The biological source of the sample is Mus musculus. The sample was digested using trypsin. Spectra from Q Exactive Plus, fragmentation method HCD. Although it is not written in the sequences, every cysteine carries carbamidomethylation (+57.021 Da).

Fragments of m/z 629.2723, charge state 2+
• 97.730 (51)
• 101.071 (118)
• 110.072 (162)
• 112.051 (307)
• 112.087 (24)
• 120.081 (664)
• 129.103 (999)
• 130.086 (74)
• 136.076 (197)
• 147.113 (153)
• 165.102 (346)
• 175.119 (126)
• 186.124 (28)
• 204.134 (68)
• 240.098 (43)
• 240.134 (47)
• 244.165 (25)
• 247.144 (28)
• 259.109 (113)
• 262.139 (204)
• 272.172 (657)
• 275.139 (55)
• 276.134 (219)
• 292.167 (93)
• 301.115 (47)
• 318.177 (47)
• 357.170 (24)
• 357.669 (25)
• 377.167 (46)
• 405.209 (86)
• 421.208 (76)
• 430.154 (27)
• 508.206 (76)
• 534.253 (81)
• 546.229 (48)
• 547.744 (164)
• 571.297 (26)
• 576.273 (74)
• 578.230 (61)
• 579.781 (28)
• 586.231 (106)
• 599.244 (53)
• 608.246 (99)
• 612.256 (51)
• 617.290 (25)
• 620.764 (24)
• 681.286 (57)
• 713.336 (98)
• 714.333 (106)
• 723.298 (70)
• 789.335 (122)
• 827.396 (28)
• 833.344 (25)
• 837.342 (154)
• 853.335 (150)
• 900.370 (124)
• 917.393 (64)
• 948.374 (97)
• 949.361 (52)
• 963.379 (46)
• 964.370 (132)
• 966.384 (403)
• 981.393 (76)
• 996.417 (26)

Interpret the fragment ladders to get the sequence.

Precursor at m/z 629.2723 and 2+, hence neutral mass 1256.530 Da.

y series, read from the C-terminus, starting from water plus a proton (19.018):
y1 147.113: +128.095 = K
y2 262.139: +115.026 = D
y3 377.167: +115.028 = D
y4 508.206: +131.039 = M
y6 723.298: +215.092 = a gap consistent with N + T, or Q + S
y7 837.342: +114.044 = N
y8 966.384: +129.042 = E
Spacing between the final y ion and MH+: 291.15 = a gap consistent with K + Y

Reading from the N-terminal end, the b series starts at a proton (1.007):
b2 292.167: +291.160 = a gap consistent with K + Y
b3 421.208: +129.041 = E
b? 996.417: +575.209 = an unresolved gap
From the last b ion to the whole peptide (MH+ - H2O): 243.11 = a gap consistent with D + K, or G + W

From these steps alone: (291.160 Da)EN(215.092 Da)MDDK.

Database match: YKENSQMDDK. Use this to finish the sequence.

- YK: calculated 291.158, observed 291.160
- SQ: calculated 215.091, observed 215.092
The peptide's calculated mass is 1256.534 Da.

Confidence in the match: 99%
Peak annotations: 147.113 y1, 262.139 y2, 377.167 y3, 508.206 y4, 723.298 y6, 837.342 y7, 966.384 y8, 547.744 y9 2+, 292.167 b2, 421.208 b3, 996.417 b8, 129.103 y1-H2O, 130.086 y1-NH3, 948.374 y8-H2O, 949.361 y8-NH3, 275.139 b2-NH3, 620.764 parent-NH3 2+, 101.071 immonium Q, 136.076 immonium Y
Probably co-isolated: GDQELHGDQTR/2 at m/z 628.29, with 175.119 y1, 301.115 b3, 430.154 b4, 576.273 y5, 713.336 y6